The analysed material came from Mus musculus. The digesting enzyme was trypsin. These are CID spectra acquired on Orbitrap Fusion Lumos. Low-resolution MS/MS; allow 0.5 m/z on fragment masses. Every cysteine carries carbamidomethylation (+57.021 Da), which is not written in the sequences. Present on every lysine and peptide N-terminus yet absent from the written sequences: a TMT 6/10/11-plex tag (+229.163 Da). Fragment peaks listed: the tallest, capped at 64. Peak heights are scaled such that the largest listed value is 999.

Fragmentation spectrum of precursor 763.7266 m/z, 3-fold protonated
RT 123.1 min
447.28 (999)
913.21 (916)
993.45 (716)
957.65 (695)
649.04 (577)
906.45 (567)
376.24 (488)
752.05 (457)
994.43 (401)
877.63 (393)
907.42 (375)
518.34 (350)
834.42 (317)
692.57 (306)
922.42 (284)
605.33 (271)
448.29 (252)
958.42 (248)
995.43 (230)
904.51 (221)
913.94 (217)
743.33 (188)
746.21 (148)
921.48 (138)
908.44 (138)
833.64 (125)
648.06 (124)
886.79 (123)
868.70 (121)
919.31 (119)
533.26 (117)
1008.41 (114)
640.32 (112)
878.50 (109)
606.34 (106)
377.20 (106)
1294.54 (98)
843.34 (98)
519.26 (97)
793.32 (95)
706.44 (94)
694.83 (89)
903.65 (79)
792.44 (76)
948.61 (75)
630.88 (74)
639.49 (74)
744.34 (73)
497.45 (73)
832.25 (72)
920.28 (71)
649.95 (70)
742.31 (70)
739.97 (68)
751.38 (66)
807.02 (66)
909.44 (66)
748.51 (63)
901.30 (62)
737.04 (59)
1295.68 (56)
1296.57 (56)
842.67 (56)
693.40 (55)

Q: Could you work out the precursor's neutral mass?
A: Using (m/z − 1.00728) × 3, the mass is 2288.158 Da.

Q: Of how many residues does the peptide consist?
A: 18 residues.

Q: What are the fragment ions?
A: 376.24: y1; 377.20: y1 M+1; 447.28: y2; 448.29: y2 M+1; 518.34: y3; 519.26: y3 M+1; 533.26: b3; 605.33: y4; 606.34: y4 M+1; 640.32: y11-NH3++ or y11-H2O++; 648.06: b10++; 649.04: y11++; 692.57: y12++; 706.44: y5; 739.97: b12-H2O++; 743.33: b5; 744.34: b5 M+1; 792.44: b13++; 793.32: y6; 843.34: b14++; 877.63: b15-H2O++; 886.79: b15++; 906.45: b6; 907.42: b6 M+1; 908.44: y7; 909.44: y7 M+1; 922.42: y16++ or b16++; 948.61: b17-H2O++; 957.65: b17++; 993.45: b7; 994.43: b7 M+1; 995.43: y8; 1294.54: b10; 1295.68: b10 M+1

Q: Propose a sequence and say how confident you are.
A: ESSPLYSPGFSDSTSAAK
Confidence in the match: 99%

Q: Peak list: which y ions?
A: y1, y2, y3, y4, y5, y6, y7, y8, y11 and y12.

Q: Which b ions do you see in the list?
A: b3, b5, b6, b7, b10, b13, b14, b15 and b17.

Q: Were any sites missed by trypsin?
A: There are none.

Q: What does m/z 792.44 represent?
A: The ion b13++ accounts for m/z 792.44: the first 13 residues (ESSPLYSPGFSDS), charge 2+.